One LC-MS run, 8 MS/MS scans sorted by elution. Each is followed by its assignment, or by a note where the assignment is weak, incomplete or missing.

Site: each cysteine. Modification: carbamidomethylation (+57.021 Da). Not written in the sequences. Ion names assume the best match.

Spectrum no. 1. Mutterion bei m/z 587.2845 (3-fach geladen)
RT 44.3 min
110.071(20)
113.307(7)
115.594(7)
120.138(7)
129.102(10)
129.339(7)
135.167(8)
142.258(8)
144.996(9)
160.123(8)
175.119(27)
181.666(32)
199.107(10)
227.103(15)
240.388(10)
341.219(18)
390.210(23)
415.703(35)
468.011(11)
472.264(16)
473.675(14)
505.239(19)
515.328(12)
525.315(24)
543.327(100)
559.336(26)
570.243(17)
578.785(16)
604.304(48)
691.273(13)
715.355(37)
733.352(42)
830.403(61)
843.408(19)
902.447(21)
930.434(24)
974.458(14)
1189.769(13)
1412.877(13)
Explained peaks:
175.12	y1 +R
390.21	y3 +TN
505.24	y4 +D
604.30	y5 +V
733.35	y6 +E
830.40	y7 +P
415.70	y7(2+)
974.46	y9 +GS
472.26	b3 +RLW[Oxidation]
715.36	b5 +EN
843.41	b7 +AG
930.43	b8 +S
902.45	a8
199.11	internal PE-CO
227.10	internal PE
Sequence: RLW[Oxidation]ENAGSPEVDTNR (more likely than not)
Observed mass: 1758.832 Da

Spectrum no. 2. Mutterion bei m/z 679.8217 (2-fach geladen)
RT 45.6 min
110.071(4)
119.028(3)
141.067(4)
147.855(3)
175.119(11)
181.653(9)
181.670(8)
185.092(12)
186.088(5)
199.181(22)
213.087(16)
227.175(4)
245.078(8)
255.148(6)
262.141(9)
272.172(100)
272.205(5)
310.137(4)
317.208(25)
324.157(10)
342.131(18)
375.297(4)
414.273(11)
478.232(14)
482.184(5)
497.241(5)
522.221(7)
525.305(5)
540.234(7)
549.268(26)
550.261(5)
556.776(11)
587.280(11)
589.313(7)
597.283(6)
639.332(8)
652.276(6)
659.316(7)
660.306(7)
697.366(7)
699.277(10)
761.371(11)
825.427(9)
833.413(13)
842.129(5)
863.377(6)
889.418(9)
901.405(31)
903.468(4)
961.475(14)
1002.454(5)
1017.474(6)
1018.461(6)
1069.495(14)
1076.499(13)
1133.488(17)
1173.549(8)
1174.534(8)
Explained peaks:
262.14	y2 +DK
549.27	y4 +PW[Trp->Kynurenin]
833.41	y7 +GVQ
961.48	y9 +GA
1076.50	y10 +D
1173.55	y11 +P
587.28	y11(2+)
186.09	b2 +AN
659.32	y5-H2O
660.31	y5-NH3
889.42	b10-H2O
255.15	a3
Sequence: ANPDGAGVQPW[Trp->Kynurenin]DK (highly likely)
Observed mass: 1357.629 Da

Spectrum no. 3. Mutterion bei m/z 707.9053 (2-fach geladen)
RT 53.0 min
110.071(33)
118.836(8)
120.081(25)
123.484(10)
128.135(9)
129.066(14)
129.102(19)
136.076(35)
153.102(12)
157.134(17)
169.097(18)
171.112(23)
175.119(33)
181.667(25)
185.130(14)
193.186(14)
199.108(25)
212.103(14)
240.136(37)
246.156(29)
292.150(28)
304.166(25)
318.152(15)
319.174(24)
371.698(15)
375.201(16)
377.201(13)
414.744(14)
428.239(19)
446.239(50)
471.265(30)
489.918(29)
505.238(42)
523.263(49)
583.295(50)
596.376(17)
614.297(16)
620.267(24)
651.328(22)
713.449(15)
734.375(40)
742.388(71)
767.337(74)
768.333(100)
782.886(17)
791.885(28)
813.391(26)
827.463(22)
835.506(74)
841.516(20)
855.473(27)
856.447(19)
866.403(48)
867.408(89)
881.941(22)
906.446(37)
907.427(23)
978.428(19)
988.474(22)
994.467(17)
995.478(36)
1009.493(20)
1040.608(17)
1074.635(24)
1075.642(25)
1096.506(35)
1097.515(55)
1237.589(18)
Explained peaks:
175.12	y1 +R
246.16	y2 +A
471.27	y4 +PQ
304.17	b3 +GVF
375.20	b4 +A
446.24	b5 +A
129.10	a2
120.08	Imm-F
Sequence: GVFAAQQIKPQAR picked at isotope +1 (about even)
Observed mass: 1413.796 Da (M+1 peak)

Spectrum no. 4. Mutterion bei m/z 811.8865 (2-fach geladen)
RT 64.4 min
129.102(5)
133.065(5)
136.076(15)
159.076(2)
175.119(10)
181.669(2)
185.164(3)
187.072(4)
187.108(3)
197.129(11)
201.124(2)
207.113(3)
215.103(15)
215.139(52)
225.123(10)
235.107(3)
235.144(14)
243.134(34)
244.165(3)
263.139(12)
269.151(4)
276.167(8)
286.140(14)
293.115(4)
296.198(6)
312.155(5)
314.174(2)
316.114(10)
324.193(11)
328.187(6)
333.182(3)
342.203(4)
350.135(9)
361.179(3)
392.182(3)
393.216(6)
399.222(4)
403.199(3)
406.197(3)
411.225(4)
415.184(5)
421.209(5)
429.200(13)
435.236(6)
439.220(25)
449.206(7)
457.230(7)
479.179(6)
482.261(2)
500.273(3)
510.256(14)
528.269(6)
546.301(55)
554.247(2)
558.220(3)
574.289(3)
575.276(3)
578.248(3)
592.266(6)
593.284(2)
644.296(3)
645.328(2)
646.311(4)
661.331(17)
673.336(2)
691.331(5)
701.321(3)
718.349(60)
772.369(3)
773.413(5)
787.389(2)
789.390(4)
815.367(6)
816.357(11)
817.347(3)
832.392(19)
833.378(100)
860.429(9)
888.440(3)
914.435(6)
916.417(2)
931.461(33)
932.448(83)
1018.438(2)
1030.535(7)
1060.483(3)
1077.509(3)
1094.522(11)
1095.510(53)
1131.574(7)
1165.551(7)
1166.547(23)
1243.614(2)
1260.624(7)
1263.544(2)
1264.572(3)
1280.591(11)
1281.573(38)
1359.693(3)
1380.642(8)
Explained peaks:
175.12	y1 +R
276.17	y2 +T
546.30	y5 +GNV
661.33	y6 +D
718.35	y7 +G
833.38	y8 +N[Deamidated]
932.45	y9 +V
1095.51	y10 +Y
1166.55	y11 +A
1281.57	y12 +D
1380.64	y13 +V
243.13	b2 +EL
342.20	b3 +V
457.23	b4 +D
528.27	b5 +A
691.33	b6 +Y
644.30	y6-NH3
701.32	y7-NH3
815.37	y8-H2O
816.36	y8-NH3
914.44	y9-H2O
225.12	b2-H2O
324.19	b3-H2O
439.22	b4-H2O
510.26	b5-H2O
215.14	a2
500.27	a5
159.08	internal DA-CO
187.07	internal DA
187.11	internal VD-CO
201.12	internal VT
207.11	internal AY-CO
215.10	internal VD
235.11	internal AY
235.14	internal YV-CO
263.14	internal YV
286.14	internal VDA
328.19	internal LVD
350.14	internal DAY
399.22	internal LVDA
449.21	internal VDAY
136.08	Imm-Y
Sequence: ELVDAYVN[Deamidated]GDGNVTR (almost certain)
Observed mass: 1621.758 Da

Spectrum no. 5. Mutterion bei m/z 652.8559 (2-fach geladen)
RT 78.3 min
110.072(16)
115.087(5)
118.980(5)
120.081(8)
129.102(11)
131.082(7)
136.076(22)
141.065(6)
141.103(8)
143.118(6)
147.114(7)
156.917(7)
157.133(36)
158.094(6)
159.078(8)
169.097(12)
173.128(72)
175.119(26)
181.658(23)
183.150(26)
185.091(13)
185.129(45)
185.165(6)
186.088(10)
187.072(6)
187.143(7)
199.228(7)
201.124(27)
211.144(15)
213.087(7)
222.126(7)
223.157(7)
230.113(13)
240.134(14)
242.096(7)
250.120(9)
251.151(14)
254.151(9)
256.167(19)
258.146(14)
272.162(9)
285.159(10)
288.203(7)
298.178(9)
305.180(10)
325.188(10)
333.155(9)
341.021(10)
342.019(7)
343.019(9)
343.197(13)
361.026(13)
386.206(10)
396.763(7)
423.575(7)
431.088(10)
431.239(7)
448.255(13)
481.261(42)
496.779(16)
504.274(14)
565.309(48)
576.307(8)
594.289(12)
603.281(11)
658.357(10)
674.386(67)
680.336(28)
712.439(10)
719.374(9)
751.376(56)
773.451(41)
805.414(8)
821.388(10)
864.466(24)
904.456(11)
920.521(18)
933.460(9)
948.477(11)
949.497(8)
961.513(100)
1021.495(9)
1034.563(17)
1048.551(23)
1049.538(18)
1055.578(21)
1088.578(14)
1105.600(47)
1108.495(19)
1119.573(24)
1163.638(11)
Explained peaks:
175.12	y1 +R
565.31	y5
680.34	y6 +D
751.38	y7 +A
864.47	y8 +L
961.51	y9 +P
481.26	y9(2+)
1048.55	y10 +S
1119.57	y11 +A
185.13	b2 +LA
256.17	b3 +A
343.20	b4 +S
158.09	y1-NH3
325.19	b4-H2O
157.13	a2
230.11	internal AAS
298.18	internal SPL
120.08	Imm-F
Sequence: LAASPLADGSFVR picked at isotope +1 (almost certain)
Observed mass: 1303.697 Da (M+1 peak)

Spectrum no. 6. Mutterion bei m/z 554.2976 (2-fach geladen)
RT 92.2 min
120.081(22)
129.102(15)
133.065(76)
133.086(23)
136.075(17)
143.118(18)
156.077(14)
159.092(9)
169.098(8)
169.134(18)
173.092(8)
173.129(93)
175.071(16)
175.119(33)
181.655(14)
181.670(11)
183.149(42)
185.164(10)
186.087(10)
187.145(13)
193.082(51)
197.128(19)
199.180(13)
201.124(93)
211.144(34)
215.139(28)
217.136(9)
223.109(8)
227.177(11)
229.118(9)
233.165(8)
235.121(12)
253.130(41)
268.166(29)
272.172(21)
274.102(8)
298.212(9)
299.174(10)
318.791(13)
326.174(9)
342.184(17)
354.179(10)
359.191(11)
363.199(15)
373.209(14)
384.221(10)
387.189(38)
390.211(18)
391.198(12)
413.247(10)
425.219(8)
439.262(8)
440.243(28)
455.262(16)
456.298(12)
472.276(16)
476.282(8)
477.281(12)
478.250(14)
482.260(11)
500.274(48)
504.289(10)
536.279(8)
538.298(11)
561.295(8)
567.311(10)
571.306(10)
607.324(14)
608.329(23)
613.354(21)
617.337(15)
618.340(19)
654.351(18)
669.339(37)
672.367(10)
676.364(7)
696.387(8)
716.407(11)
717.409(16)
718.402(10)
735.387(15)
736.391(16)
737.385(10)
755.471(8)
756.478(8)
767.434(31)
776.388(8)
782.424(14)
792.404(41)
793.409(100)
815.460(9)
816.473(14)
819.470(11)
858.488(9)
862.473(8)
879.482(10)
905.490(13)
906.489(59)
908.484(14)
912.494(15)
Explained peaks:
156.08	y1 +H
253.13	y2 +P
354.18	y3 +T
425.22	y4 +A
538.30	y5 +L
669.34	y6 +M
782.42	y7 +L
879.48	y8 +P
440.24	y8(2+)
229.12	b2 +DI
326.17	b3 +P
439.26	b4 +L
235.12	y2-H2O
201.12	a2
Sequence: DIPLMLATPH (almost certain)
Observed mass: 1106.581 Da

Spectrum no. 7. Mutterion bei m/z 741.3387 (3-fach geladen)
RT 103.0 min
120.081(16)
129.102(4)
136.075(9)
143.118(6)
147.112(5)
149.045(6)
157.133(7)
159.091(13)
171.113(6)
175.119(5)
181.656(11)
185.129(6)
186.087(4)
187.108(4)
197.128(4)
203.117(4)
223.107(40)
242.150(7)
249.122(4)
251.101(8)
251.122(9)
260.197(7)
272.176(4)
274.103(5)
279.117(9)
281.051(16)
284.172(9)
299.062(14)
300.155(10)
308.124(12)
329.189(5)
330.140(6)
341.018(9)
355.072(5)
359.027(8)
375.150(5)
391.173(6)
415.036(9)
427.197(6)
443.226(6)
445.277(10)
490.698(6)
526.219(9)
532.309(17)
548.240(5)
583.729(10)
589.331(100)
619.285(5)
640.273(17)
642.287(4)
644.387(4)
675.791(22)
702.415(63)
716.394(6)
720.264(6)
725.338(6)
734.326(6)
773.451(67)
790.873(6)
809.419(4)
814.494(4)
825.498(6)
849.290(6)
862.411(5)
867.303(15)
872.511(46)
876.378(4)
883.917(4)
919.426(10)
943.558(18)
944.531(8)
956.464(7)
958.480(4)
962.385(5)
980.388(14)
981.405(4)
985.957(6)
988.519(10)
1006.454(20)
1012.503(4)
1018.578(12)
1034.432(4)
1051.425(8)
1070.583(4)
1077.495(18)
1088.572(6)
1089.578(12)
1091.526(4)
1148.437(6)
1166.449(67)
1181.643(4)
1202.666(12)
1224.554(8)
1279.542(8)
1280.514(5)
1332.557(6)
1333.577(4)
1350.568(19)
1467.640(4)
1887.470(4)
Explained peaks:
147.11	y1 +K
284.17	y2 +H
619.29	y5 +GYD
862.41	y8 +GSV
919.43	y9 +G
1006.45	y10 +S
1077.50	y11 +A
1224.55	y12 +F
1467.64	y15 +GDA
734.33	y15(2+)
790.87	y16(2+) +L
883.92	y17(2+) +W
985.96	y19(2+) +GF
251.10	b2 +SY
308.12	b3 +G
129.10	y1-H2O
223.11	a2
120.08	Imm-F
136.08	Imm-Y
159.09	Imm-W
Sequence: SYGFWLGDAFASGGSVGYDHK picked at isotope +1 (almost certain)
Observed mass: 2220.994 Da (M+1 peak)

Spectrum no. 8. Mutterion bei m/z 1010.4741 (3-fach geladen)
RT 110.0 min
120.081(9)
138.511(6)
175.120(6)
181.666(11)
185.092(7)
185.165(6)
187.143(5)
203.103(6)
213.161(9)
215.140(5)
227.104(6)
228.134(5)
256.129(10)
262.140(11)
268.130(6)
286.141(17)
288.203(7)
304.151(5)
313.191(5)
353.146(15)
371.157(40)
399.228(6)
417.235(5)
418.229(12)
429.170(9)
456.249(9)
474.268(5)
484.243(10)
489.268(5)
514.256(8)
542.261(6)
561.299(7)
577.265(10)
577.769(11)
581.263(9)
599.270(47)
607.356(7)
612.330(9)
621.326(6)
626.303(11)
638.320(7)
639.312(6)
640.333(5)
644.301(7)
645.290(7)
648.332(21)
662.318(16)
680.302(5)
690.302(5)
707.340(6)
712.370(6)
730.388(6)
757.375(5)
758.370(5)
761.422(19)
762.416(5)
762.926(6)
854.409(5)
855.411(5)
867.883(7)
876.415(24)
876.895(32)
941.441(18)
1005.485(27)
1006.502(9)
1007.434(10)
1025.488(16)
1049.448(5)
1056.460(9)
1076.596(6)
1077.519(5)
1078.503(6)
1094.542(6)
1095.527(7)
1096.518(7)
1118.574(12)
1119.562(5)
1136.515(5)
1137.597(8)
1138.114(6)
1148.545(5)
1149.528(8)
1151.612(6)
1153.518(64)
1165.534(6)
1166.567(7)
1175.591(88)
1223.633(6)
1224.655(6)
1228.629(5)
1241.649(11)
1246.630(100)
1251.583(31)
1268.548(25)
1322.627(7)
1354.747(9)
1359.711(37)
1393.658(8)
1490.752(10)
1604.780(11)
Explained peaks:
262.14	y2 +DK
418.23	y4 +GV
489.27	y5 +A
707.34	y6 +W[Dioxidation]
854.41	y7 +F
941.44	y8 +S
1056.46	y9 +D
1153.52	y10 +P
577.27	y10(2+)
1268.55	y11 +D
213.16	b2 +VL
638.32	b5 +YDF
1165.53	b10
690.30	y6-NH3
867.88	y16-NH3(2+)
1148.55	b10-NH3
185.17	a2
120.08	Imm-F
577.77	y10(2+) M+1
855.41	y7 M+1
Sequence: VLYDFVNNEALPGTDIDPDSFW[Dioxidation]AGVDK (about even)
Observed mass: 3028.400 Da

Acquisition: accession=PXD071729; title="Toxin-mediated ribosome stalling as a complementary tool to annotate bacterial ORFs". Organism(s): Mycobacterium tuberculosis H37Rv. The study uses induction of the ribosome-stalling toxin VapC4 in Mycobacterium tuberculosis to find newly synthesized proteins and help annotate open reading frames. A vapC4 expression plasmid was induced (or not) with anhydrotetracycline in a parental strain and a vapBC4 deletion strain, and nascent proteins were labelled and enriched. Digestion protease: trypsin. Instrument: Orbitrap Eclipse.